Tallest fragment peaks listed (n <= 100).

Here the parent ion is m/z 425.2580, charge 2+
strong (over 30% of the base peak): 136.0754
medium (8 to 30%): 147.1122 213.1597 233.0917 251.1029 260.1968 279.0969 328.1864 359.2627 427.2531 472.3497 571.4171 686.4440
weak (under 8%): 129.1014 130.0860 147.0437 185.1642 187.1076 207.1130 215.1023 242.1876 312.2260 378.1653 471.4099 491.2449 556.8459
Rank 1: YDVLVLK
Probability correct: 0.99
Modified residues: none
Precursor mass error: +0.8 ppm
Bond coverage: 6 of 6
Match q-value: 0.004
Termini: one end was not made by the enzyme
Order not shown by the fragments: none
Labelled peaks: y1-H2O 129.1014, y1-NH3 130.0860, immonium Y 136.0754, y1 147.1122, VL-CO internal 185.1642, DV-CO internal 187.1076, VL internal 213.1597, DV internal 215.1023, y2-H2O 242.1876, a2 251.1029, y2 260.1968, b2 279.0969, VLV internal 312.2260, DVL internal 328.1864, y3 359.2627, b3 378.1653, DVLV internal 427.2531, y4 472.3497, b4 491.2449, y5 571.4171, y6 686.4440

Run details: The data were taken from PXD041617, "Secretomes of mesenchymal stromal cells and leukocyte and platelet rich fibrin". The biological source of the sample is Homo sapiens. The protease here was trypsin. Spectra were recorded on LTQ Orbitrap Elite using HCD fragmentation.